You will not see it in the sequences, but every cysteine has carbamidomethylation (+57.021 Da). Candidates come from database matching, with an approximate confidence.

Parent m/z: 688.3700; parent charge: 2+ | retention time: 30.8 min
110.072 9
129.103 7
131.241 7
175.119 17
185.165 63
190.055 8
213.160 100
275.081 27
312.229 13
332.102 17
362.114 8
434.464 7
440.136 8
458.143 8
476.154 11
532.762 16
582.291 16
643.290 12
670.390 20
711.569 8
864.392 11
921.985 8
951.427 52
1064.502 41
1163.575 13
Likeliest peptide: VIVLSSSHSYQR
Match confidence: 0.90
Mods: none | Monoisotopic mass: 1374.7256 Da | Intensity explained: 69% | Cleavages seen: 5 of 11 | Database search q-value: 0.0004 | From protein: Proteasome assembly chaperone 2 (PSMG2, Q969U7) | Neutral mass: 1374.725 Da | Order not fixed by the main ion series: V1-I2, S6-Q11
Peak identities: 110.072 = imm(H), 175.119 = y1, 185.165 = a2, 213.160 = b2, 312.229 = b3, 532.762 = y9++, 582.291 = y10++, 864.392 = y7, 951.427 = y8, 1064.502 = y9, 1163.575 = y10

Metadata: The specimen is from Homo sapiens. Digestion was done with trypsin. Measured on Q Exactive HF.